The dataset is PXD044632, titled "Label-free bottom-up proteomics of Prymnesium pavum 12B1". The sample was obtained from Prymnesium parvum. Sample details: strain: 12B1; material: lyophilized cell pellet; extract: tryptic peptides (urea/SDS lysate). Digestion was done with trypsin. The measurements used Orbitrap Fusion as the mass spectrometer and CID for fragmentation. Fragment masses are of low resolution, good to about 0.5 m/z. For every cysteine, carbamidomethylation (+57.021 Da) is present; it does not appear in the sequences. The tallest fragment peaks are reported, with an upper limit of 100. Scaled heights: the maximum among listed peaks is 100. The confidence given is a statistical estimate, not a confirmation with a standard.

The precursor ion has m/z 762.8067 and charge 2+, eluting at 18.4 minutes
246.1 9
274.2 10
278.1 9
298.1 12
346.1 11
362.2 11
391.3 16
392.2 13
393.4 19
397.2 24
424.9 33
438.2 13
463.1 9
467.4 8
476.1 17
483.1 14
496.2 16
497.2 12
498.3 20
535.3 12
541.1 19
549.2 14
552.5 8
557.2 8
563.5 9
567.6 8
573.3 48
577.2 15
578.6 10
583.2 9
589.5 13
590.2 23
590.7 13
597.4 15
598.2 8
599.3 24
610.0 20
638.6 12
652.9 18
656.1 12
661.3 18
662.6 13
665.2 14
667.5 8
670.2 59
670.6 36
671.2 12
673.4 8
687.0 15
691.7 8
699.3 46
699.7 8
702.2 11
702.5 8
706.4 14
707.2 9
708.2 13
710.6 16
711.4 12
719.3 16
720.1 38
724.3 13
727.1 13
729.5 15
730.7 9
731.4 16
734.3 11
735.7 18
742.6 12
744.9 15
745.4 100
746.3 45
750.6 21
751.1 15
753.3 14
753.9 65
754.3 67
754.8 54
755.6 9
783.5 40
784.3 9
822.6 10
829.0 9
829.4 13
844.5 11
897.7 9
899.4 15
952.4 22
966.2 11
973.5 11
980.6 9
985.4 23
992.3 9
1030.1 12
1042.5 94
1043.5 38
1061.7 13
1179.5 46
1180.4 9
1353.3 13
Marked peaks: y2 (246.1), y4 (496.2), y7 (783.5), y9 (985.4), y10 (1042.5), y11 (1179.5), y12(2+) (670.2), b3 (346.1), b4 (483.1), b8 (829.4), y3-H2O (391.3), b7-H2O (724.3), a6 (599.3), precursor-H2O(2+) (754.3), y7 M+1 (784.3), y10 M+1 (1043.5), y11 M+1 (1180.4)
ID: NACHGSDSAESYAR (almost certain)
PTMs: only the fixed ones
Molecular formula: C59H89N21O25S
Calculated mass: 1523.6059 Da
Error: -4.6 ppm
Intensity explained: 26%
Species: Prymnesium parvum
Neutral mass: 1523.599 Da
Residues whose order the peaks leave open: N1-A2, S6-D7, A9-E10, S11-Y12, A13-R14